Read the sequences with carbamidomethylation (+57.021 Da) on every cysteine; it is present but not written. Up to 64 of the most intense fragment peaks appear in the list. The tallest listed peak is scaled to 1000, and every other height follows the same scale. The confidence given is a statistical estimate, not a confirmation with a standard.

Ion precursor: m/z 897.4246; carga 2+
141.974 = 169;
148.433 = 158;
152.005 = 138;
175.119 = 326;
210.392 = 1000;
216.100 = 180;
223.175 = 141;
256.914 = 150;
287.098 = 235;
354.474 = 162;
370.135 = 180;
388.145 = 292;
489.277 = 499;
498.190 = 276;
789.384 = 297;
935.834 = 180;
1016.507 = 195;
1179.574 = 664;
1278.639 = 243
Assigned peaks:
mz,ion
175.119,y1 +R
489.277,y5
789.384,y8 +NAD
1016.507,y10 +QV
1179.574,y11 +Y
1278.639,y12 +V
287.098,b3 +DGN
388.145,b4 +T
370.135,b4-H2O
498.190,b5-H2O
Call: DGNTQVYQVNADGSGIR, 0.99
Modifications: none; Precursor mass error: +0.4 ppm; Matched intensity: 58%; Cleavages seen: 8 of 16; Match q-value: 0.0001

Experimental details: The sample originates from Cupriavidus necator H16. Recorded for this sample: strain: Re2058/pCB113 (derived from H16); material: promoter pull-down eluate from crude protein extract; medium: mineral salts medium with canola oil and urea; treatment: promoter DNA pull-down. For digestion, trypsin was used. Data were collected on Q Exactive HF. Processing: isotope clusters collapsed and converted to charge 1; other peaks left as measured.